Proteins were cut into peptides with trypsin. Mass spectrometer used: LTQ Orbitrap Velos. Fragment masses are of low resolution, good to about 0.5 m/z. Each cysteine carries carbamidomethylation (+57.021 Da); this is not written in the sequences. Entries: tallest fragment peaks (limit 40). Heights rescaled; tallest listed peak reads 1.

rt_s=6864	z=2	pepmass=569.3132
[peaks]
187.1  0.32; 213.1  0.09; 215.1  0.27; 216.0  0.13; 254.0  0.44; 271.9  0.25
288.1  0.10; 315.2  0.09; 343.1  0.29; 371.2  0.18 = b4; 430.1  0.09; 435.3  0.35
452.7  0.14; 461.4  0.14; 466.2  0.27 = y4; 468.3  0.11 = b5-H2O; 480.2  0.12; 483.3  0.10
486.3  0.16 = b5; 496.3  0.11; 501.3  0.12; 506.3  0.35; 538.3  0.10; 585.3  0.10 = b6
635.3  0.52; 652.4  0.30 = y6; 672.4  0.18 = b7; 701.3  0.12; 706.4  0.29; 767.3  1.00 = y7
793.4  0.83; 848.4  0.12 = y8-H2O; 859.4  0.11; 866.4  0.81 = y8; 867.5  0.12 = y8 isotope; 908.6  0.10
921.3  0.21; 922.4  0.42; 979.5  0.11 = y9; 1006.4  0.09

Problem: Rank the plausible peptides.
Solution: {"ASIVDVSFATK": "99%"}

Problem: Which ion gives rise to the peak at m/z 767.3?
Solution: Peak at m/z 767.3, assigned y7: the last 7 residues (DVSFATK), charge 1+.

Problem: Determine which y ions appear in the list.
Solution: y4, y6, y7, y8 and y9.

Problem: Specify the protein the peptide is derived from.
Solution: Uncharacterized protein (CGC20_36900, A0A504X1Y7), residues 366 to 376; number of other genes with the same peptide: 2.